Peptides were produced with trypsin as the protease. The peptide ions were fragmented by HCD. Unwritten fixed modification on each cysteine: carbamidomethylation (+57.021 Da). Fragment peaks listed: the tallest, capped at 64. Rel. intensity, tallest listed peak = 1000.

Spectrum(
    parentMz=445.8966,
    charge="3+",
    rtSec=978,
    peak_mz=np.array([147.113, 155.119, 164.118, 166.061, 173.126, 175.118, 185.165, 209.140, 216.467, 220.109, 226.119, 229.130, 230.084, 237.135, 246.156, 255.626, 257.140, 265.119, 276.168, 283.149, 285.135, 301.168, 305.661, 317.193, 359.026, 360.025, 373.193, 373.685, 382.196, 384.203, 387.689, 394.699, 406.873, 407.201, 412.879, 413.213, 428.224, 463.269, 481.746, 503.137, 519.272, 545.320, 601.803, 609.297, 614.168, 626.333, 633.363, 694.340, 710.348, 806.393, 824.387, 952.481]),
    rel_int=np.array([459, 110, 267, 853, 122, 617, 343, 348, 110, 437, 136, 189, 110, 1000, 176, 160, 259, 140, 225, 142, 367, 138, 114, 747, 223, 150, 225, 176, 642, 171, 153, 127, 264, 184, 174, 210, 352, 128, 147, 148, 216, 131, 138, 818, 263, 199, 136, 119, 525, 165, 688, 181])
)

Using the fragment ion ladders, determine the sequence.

The neutral mass of the precursor (m/z 445.8966, 3+) is 1334.668 Da.

y series (read from the C-terminus; start 19.018, water plus a proton):
y1 175.118: +156.100 = R
y2 246.156: +71.038 = A
y3 317.193: +71.037 = A
y5 609.297: +292.104 = maybe E + Y; order not shown
y6 710.348: +101.051 = T
y7 824.387: +114.039 = N
y8 952.481: +128.094 = K
From the last y ion up to MH+: 383.19 = an open gap

b ions in order from the N-terminus, measured from a proton (1.007):
b2 237.135: +236.128 = maybe H + V; order not shown
b3 384.203: +147.068 = F
b5 626.333: +242.130 = maybe E + L/I, or K + N; order not shown

Sequence with mass gaps: <236.128>FKNT<292.104>AAR.

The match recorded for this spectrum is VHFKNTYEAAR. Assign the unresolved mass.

236.128 Da is VH, whose residues add up to 236.127.
292.104 Da is YE, whose residues add up to 292.106.
Total: 1334.673 Da calculated, 1334.668 Da from the precursor.

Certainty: secure
Fragment matches: 175.118 (y1) | 246.156 (y2) | 317.193 (y3) | 609.297 (y5) | 710.348 (y6) | 824.387 (y7) | 952.481 (y8) | 237.135 (b2) | 384.203 (b3) | 626.333 (b5) | 229.130 (y2-NH3) | 428.224 (y4-H2O) | 209.140 (a2) | 257.140 (int HF-CO) | 265.119 (int TY) | 276.168 (int FK) | 285.135 (int HF)